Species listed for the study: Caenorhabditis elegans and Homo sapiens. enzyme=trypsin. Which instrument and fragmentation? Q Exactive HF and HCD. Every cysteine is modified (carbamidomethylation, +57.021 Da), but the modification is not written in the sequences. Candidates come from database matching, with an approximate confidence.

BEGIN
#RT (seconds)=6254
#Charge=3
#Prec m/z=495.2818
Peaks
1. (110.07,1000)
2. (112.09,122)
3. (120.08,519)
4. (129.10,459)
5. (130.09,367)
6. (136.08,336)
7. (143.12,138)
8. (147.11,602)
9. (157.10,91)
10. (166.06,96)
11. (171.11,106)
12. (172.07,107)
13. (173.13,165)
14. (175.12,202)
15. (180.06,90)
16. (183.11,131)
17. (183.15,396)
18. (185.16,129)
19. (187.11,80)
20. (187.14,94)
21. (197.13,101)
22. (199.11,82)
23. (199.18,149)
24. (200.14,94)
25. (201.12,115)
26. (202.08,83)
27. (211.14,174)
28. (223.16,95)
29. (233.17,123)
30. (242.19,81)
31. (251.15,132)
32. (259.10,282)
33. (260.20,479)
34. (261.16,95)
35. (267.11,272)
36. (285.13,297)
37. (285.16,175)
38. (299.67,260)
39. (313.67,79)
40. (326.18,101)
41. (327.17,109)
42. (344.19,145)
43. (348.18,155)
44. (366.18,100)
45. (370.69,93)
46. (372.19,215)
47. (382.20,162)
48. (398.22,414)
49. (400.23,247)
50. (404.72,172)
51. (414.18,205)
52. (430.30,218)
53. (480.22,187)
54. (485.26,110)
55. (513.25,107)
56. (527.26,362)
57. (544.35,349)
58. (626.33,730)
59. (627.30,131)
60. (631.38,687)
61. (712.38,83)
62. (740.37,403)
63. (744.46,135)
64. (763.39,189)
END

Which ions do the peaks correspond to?
147.11: y1 +K, 260.20: y2 +I, 187.14: y3^2 +L, 430.30: y4 +G, 544.35: y5 +N, 631.38: y6 +S, 744.46: y7 +L, 261.16: b2 +IF, 398.22: b3 +H, 527.26: b4 +E, 626.33: b5 +V, 313.67: b5^2, 740.37: b6 +N, 370.69: b6^2, 129.10: y1-H2O, 130.09: y1-NH3, 242.19: y2-H2O, 233.17: a2, 712.38: a6, 143.12: int GL-CO, 171.11: int GL, 172.07: int NG, 173.13: int LS-CO, 183.11: int LS-H2O, 201.12: int LS, 202.08: int SN, 259.10: int SNG, 267.11: int HE, 285.13: int FH, 366.18: int HEV, 372.19: int LSNG, 414.18: int FHE, 480.22: int HEVN, 513.25: int FHEV, 110.07: immonium H, 120.08: immonium F

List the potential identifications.
IFHEVNLSNGLIK, confident, 99%

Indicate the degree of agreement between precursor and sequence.
That is an error of +2.8 ppm, since the calculated m/z is 495.2804.

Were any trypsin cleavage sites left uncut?
Missed sites: 0.

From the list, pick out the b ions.
b2, b3, b4, b5 and b6.